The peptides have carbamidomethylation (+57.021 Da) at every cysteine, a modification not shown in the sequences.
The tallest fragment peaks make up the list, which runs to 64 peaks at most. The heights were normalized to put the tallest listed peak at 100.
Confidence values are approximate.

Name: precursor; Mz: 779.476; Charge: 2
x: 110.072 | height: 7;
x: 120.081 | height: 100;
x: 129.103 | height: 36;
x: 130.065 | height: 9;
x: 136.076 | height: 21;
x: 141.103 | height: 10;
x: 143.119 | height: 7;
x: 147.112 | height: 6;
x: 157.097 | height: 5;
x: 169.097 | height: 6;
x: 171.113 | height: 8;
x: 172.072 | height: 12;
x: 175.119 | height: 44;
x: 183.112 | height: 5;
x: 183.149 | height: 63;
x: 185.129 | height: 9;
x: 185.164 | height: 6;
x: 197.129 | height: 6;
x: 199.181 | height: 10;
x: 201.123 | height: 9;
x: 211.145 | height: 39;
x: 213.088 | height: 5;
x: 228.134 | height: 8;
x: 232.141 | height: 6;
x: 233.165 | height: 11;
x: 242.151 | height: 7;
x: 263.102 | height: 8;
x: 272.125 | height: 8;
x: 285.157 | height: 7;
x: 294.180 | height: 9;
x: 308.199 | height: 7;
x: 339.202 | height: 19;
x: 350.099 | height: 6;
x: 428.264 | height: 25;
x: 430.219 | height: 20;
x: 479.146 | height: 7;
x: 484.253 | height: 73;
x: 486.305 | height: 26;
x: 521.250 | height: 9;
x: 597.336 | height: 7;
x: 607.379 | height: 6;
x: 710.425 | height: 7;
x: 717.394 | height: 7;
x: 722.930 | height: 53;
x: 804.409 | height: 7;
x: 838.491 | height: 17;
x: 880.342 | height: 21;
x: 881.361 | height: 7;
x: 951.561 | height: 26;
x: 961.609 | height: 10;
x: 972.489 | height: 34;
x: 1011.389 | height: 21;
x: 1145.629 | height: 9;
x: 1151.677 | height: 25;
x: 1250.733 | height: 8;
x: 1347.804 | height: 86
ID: LPPVTVLQLLPPDR - secure, 99%
PTMs: none
Chemical formula: C73H124N18O19
Intensity explained: 50%
Cleavages seen: 10 of 13
Species: Paracoccus denitrificans
What each peak is: 175.119 y_1, 484.253 y_4, 597.336 y_5, 710.425 y_6, 838.491 y_7, 951.561 y_8, 1151.677 y_10, 1250.733 y_11, 1347.804 y_12, 722.930 y_13^2+, 211.145 b_2, 308.199 b_3, 607.379 b_6, 961.609 b_9, 183.149 a_2, 183.112 internal-VT-18, 197.129 internal-PV, 201.123 internal-VT, 213.088 internal-PD, 242.151 internal-LQ, 294.180 internal-PPV

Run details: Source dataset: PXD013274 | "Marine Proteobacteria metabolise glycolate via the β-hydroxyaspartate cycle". The biological material was derived from Paracoccus denitrificans PD1222. Mid-exponential cells in minimal medium with succinate or glycolate; SDS lysis with heat and sonication, TCEP reduction, iodoacetamide alkylation, SP3 cleanup, trypsin digestion, C18 desalting; LC-MS/MS on Q Exactive. Recorded for this sample: strain: PD1222; material: cells; time: mid-exponential phase; extract: SDS lysate, tryptic peptides (SP3). The digestion used trypsin. Acquisition was done on Q Exactive.